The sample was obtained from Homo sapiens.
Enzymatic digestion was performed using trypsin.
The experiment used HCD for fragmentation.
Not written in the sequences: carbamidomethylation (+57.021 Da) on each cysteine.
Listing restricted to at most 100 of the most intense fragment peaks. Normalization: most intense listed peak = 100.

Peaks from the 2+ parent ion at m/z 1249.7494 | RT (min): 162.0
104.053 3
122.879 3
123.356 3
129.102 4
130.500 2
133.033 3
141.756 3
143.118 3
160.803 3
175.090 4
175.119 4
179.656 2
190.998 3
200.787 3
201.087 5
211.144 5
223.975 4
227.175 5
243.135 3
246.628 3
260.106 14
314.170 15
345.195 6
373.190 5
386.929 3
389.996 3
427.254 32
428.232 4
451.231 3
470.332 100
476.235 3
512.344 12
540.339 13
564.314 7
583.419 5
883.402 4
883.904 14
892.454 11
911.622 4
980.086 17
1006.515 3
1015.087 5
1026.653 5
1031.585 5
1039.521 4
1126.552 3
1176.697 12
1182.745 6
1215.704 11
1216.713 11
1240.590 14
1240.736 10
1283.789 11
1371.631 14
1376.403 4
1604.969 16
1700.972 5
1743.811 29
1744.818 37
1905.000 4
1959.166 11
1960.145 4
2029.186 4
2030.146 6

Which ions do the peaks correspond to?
[(470.332, "y4"), (583.419, "y5"), (911.622, "y8"), (1026.653, "y9"), (1182.745, "y11"), (1283.789, "y12"), (1604.969, "y15"), (1959.166, "y19"), (980.086, "y19++"), (227.175, "b2"), (427.254, "b4"), (540.339, "b5"), (1031.585, "b10"), (1215.704, "b12"), (1700.972, "b17"), (2029.186, "b20"), (1015.087, "b20++"), (1176.697, "b23++"), (129.102, "y1-H2O"), (512.344, "a5"), (1240.736, "parent-H2O++"), (201.087, "int. AE"), (211.144, "int. LP"), (243.135, "int. EL"), (314.170, "int. LAE"), (1216.713, "b12 iso1")]

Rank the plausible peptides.
LLAELPASVHALTGVDLSKIPLIK (confident)

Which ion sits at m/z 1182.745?
The peak at m/z 1182.745 is assigned to y11, which represents the last 11 residues (GVDLSKIPLIK), charge 1+.

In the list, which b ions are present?
b2, b4, b5, b10, b12, b17, b20 and b23.

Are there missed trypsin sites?
Missed cleavage count: 1; located after K19.